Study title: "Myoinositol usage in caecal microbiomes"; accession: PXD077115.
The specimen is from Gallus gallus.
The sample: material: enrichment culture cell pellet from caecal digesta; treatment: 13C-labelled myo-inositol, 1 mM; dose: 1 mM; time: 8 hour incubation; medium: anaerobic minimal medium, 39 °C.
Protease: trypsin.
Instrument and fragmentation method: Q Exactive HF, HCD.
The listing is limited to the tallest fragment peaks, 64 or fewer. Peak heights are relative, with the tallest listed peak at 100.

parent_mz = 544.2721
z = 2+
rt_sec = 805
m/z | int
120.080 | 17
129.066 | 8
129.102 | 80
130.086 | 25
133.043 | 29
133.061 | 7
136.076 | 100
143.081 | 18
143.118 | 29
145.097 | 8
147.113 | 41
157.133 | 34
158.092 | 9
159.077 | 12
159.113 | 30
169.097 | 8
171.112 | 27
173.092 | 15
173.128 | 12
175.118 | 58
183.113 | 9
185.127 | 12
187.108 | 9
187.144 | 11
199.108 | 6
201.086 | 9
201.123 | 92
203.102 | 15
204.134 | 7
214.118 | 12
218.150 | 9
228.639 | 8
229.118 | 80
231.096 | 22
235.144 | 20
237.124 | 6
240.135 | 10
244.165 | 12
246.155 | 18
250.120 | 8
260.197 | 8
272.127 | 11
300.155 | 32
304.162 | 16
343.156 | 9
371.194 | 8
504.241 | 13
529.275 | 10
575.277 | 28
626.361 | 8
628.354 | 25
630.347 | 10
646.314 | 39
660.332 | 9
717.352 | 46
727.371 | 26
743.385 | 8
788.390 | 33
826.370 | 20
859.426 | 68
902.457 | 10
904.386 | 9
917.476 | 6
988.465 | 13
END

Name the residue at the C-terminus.
Arginine, symbol R.

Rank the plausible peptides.
VEAAAAAAEER
Chance of being right: 0.99
Next best: none

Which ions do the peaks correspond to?
y1 +R (175.118) | y2 +E (304.162) | y4 +AE (504.241) | y5 +A (575.277) | y6 +A (646.314) | y7 +A (717.352) | y8 +A (788.390) | y9 +A (859.426) | y10 +E (988.465) | b2 +VE (229.118) | b3 +A (300.155) | b4 +A (371.194) | y1-NH3 (158.092) | a2 (201.123) | int AAA (214.118)

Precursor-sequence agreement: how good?
Error -0.8 ppm vs. calculated m/z 544.2726.